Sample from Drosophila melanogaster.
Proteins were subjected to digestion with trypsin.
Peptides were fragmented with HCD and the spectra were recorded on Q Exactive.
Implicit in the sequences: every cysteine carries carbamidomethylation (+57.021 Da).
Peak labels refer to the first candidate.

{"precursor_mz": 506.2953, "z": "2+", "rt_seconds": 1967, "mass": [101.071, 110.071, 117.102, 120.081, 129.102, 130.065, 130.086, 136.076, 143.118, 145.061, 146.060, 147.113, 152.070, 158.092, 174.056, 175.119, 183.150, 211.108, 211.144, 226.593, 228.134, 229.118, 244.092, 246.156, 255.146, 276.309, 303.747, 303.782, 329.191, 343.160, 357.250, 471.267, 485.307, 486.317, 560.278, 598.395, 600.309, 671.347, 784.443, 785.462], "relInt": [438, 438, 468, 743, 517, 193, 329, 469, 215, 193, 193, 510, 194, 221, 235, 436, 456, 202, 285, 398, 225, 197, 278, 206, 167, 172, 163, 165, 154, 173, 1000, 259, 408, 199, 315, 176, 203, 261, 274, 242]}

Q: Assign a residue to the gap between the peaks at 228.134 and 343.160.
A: The spacing of 115.026 matches aspartate (D), whose residue mass is 115.027.

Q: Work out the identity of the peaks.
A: {"y(1)": 147.113, "y(3)": 357.250, "y(5)": 485.307, "y(6)": 598.395, "b(2)": 228.134, "b(3)": 343.160, "y(1)-H2O": 129.102, "y(1)-NH3": 130.086, "b(2)-NH3": 211.108, "imm. Q": 101.071}

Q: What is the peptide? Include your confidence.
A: VQDAIGAPIK [99%]

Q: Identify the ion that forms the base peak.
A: m/z 357.250, ion y(3), the last 3 residues (PIK), charge 1+.

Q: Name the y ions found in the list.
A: y1, y3, y5 and y6.